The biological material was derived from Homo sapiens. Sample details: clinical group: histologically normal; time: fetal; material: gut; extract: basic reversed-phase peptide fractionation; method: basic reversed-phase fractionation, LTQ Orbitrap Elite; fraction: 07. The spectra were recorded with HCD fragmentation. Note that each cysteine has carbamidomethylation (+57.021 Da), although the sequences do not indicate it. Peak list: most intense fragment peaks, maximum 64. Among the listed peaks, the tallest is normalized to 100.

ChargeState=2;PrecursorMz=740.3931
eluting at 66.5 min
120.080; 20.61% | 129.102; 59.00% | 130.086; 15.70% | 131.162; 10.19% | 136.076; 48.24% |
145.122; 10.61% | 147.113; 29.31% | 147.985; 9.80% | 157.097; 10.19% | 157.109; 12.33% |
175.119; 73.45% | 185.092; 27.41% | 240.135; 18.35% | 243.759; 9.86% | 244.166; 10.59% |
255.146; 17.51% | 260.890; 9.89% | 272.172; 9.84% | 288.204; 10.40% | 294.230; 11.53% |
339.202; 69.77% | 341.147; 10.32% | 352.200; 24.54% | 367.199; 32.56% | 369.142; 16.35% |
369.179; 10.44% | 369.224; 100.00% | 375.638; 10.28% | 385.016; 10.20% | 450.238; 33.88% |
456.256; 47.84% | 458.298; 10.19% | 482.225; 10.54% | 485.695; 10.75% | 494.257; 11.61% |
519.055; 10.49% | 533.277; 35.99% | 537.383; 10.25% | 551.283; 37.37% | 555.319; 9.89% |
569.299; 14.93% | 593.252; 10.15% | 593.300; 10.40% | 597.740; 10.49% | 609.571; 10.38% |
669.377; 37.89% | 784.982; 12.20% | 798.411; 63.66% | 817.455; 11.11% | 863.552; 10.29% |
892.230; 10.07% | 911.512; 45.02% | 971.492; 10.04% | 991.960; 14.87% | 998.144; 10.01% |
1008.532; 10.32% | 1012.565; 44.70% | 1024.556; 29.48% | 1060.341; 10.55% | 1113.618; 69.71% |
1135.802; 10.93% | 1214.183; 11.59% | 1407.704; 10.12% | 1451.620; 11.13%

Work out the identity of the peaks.
| m/z | ion |
|---|---|
| 175.119 | y1 |
| 272.172 | y2 |
| 369.224 | y3 |
| 456.256 | y4 |
| 555.319 | y5 |
| 669.377 | y6 |
| 798.411 | y7 |
| 367.199 | b4 |
| 569.299 | b6 |
| 157.109 | y1-H2O |
| 255.146 | y2-NH3 |
| 352.200 | y3-NH3 |
| 450.238 | b5-H2O |
| 551.283 | b6-H2O |
| 240.135 | a3 |
| 339.202 | a4 |

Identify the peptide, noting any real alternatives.
[Gln->pyro-Glu]-QGVVTTLENVSPPR [99%]

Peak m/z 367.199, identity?
m/z 367.199 = b4; the first 4 residues (QGVV), charge 1+.

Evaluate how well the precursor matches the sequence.
The error is -0.9 ppm relative to the theoretical m/z of 740.3937.